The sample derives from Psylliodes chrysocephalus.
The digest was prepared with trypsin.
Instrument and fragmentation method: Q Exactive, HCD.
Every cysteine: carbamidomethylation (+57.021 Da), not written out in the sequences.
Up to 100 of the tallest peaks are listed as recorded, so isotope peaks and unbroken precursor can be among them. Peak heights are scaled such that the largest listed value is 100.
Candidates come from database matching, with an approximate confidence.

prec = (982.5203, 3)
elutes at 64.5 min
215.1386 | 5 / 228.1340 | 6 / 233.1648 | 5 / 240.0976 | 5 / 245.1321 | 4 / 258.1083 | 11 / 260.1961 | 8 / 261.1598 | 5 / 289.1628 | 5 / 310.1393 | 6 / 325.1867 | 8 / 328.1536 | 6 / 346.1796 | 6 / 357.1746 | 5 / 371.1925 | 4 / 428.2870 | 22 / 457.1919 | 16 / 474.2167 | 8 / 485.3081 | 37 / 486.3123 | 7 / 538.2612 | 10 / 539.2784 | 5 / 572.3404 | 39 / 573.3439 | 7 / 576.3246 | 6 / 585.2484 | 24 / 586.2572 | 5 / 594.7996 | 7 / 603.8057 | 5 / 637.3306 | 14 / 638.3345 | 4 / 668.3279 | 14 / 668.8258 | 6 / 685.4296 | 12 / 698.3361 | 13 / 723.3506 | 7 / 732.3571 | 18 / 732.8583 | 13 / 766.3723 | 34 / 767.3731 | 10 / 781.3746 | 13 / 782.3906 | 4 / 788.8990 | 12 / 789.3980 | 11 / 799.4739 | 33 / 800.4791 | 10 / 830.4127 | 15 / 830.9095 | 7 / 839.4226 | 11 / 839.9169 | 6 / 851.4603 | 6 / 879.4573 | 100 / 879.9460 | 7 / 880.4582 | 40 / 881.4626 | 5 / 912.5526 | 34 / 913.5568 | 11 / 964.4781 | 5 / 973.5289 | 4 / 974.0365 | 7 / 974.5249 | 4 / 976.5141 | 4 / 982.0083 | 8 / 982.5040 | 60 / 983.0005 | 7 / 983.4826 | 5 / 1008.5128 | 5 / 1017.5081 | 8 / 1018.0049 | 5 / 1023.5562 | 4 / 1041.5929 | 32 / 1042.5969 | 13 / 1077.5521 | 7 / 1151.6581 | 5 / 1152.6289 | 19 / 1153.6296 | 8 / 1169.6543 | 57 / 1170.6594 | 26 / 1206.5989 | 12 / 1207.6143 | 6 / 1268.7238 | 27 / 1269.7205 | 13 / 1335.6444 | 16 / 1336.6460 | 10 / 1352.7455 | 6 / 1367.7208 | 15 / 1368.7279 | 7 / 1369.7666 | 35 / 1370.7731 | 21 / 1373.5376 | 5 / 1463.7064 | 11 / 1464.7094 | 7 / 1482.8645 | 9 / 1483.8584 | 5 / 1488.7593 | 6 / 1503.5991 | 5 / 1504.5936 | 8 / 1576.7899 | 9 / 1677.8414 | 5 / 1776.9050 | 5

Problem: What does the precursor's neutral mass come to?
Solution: It is 2944.539 Da, since (m/z − 1.00728) × 3 gives that value.

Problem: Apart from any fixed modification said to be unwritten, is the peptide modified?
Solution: No.

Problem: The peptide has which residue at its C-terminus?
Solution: K, lysine.

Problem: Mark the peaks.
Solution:
* 215.1386 = internal IT
* 228.1340 = internal VQ
* 240.0976 = internal EQ-H2O
* 258.1083 = internal EQ
* 260.1961 = y2
* 310.1393 = internal PTE-H2O
* 328.1536 = internal PTE
* 357.1746 = internal VQE
* 371.1925 = internal EQL
* 428.2870 = y4
* 457.1919 = internal PTEE
* 485.3081 = y5
* 486.3123 = y5 M+1
* 538.2612 = b5
* 539.2784 = b10²⁺
* 572.3404 = y6
* 573.3439 = y6 M+1
* 576.3246 = y11-H2O²⁺
* 585.2484 = internal PTEEQ
* 586.2572 = internal PTEEQ M+1
* 594.7996 = b11-H2O²⁺
* 603.8057 = b11²⁺
* 637.3306 = b6
* 638.3345 = b6 M+1
* 668.3279 = b12²⁺
* 668.8258 = b12²⁺ M+1
* 685.4296 = y7
* 698.3361 = internal PTEEQL
* 723.3506 = b13-H2O²⁺
* 732.3571 = b13²⁺
* 732.8583 = b13²⁺ M+1
* 766.3723 = b7
* 767.3731 = b7 M+1
* 788.8990 = b14²⁺
* 789.3980 = b14²⁺ M+1
* 799.4739 = y8
* 800.4791 = y8 M+1
* 830.4127 = b15-H2O²⁺
* 830.9095 = b15-H2O²⁺ M+1
* 839.4226 = b15²⁺
* 839.9169 = b15²⁺ M+1
* 851.4603 = a8
* 879.4573 = b8
* 879.9460 = b16-H2O²⁺
* 880.4582 = b8 M+1
* 881.4626 = b8 M+2
* 912.5526 = y9
* 913.5568 = y9 M+1
* 976.5141 = b9
* 1008.5128 = b18-H2O²⁺
* 1017.5081 = b18²⁺
* 1018.0049 = b18²⁺ M+1
* 1041.5929 = y10
* 1042.5969 = y10 M+1
* 1077.5521 = b10
* 1151.6581 = y11-H2O
* 1152.6289 = y11-NH3
* 1153.6296 = y11-NH3 M+1
* 1169.6543 = y11
* 1170.6594 = y11 M+1
* 1206.5989 = b11
* 1268.7238 = y12
* 1269.7205 = y12 M+1
* 1335.6444 = b12
* 1336.6460 = b12 M+1
* 1352.7455 = y13-NH3
* 1369.7666 = y13
* 1370.7731 = y13 M+1
* 1463.7064 = b13
* 1464.7094 = b13 M+1
* 1482.8645 = y14
* 1483.8584 = y14 M+1
* 1576.7899 = b14
* 1677.8414 = b15
* 1776.9050 = b16

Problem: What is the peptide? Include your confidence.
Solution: {"GITHEVELPTEEQLTVQEINLSGPALK": "confident"}

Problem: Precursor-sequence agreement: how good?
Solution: -0.1 ppm, based on a calculated m/z of 982.5204.